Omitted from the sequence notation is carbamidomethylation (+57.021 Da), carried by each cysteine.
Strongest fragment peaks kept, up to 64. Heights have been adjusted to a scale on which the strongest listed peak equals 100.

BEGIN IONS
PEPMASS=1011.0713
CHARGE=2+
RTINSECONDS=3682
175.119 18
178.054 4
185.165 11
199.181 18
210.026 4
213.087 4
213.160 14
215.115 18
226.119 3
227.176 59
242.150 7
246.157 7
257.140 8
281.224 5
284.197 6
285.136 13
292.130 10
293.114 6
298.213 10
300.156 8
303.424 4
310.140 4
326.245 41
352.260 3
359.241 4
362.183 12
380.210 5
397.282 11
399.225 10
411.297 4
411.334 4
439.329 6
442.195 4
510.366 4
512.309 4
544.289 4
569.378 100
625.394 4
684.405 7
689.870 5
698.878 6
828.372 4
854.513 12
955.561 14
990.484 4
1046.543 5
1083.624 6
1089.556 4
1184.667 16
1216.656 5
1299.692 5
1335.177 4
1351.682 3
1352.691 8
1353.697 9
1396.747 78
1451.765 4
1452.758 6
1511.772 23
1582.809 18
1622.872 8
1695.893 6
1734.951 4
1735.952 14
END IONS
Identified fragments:
ion	m/z
y1+	175.119
y2+	246.157
y3+	359.241
y5+	569.378
y6+	684.405
y8+	854.513
y9+	955.561
y10+	1083.624
y11+	1184.667
y12+	1299.692
y13+	1396.747
y13++	698.878
y14+	1511.772
y15+	1582.809
y16+	1695.893
b2+	227.176
b3+	326.245
b4+	439.329
b5+	510.366
b6+	625.394
b14+	1452.758
y13-H2O++	689.870
a2+	199.181
a4+	411.334
internal LV-CO	185.165
internal DP	213.087
internal LV	213.160
internal VLA	284.197
internal LLA	298.213
internal LAD	300.156
internal LVLA	397.282
internal VLAD	399.225
internal PDTQ	442.195
Top hit: LLVLADPDTQTGLDPLLAR (very high)
Modified residues: none
Formula: C90H153N23O29
Theoretical neutral mass: 2020.1205 Da
Precursor mass error: +3.8 ppm
Share of listed intensity explained: 74%
Residues the ladder does not order: G12-L13, P15-L16

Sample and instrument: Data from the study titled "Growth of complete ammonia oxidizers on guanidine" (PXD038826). Derived from Candidatus Nitrospira inopinata. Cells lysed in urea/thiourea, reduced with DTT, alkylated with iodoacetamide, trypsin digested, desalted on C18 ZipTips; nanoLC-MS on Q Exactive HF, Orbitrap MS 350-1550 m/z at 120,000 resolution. enzyme=trypsin. Fragmentation by HCD; spectra measured on Q Exactive HF.